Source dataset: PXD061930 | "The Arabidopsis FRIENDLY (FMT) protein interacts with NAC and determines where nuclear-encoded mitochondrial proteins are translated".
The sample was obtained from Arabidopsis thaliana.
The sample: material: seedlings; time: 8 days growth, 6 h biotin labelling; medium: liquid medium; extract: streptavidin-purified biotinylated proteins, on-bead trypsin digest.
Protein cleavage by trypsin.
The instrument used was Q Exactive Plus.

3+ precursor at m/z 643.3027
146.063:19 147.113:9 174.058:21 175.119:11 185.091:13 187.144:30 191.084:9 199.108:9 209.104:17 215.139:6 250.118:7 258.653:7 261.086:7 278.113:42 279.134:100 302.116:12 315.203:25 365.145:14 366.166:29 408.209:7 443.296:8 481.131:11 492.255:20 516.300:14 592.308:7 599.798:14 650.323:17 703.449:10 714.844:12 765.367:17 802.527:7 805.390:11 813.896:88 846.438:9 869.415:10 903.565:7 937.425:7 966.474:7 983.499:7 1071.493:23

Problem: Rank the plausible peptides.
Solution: (+42.01)-MQPTETSQPAPSDQGRR [high, 99%]

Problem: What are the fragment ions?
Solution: a1 146.063 | b1 174.058 | y1 175.119 | PS internal 185.091 | PT internal 199.108 | y4++ 258.653 | b2 302.116 | y7++ 408.209 | y9++ 492.255 | y4 516.300 | y11++ 599.798 | y12++ 650.323 | y13++ 714.844 | y14++ 765.367 | y15++ 813.896 | y8-NH3 869.415 | y9-NH3 966.474 | y9 983.499

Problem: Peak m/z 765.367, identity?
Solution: m/z 765.367 is labelled y14++, which refers to the last 14 residues (TETSQPAPSDQGRR), charge 2+.

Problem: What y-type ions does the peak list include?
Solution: y1, y4, y7, y9, y11, y12, y13, y14 and y15.

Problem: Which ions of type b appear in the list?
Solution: b1 and b2.